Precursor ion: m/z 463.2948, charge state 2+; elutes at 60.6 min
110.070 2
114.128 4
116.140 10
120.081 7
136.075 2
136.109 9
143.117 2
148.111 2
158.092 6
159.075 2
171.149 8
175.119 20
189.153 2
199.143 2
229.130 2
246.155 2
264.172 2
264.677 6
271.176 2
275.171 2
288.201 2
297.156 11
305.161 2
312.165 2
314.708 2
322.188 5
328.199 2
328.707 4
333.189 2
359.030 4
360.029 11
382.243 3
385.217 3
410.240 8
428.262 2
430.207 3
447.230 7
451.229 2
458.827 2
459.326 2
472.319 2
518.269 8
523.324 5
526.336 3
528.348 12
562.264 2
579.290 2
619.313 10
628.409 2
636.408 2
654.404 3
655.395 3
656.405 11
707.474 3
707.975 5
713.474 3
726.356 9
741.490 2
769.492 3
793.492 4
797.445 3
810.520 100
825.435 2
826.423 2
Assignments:
810.520	y7
175.119	y1
297.156	int(PAQ)
410.240	int(PAQI)
158.092	y1-NH3
523.324	int(PAQIL)
793.492	y7-NH3
713.474	y6
288.201	y2
636.408	int(PAQILL)
271.176	y2-NH3
Assignment: (me2)-SPAQILLR
Chance of being right: 0.80
Other possibilities: (me2)-SPAQILIR [0.05]
Measured neutral mass: 924.575 Da

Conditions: Origin (species): Mus musculus. Conditions of this sample: strain: C57BL/6; material: primary cortical neurons (embryonic, 7 days in vitro); medium: neurobasal medium with B27; extract: N-terminal peptide enrichment (TAILS); fraction: fraction 2. The protease here was trypsin. Instrument = LTQ Orbitrap; fragmentation = HCD.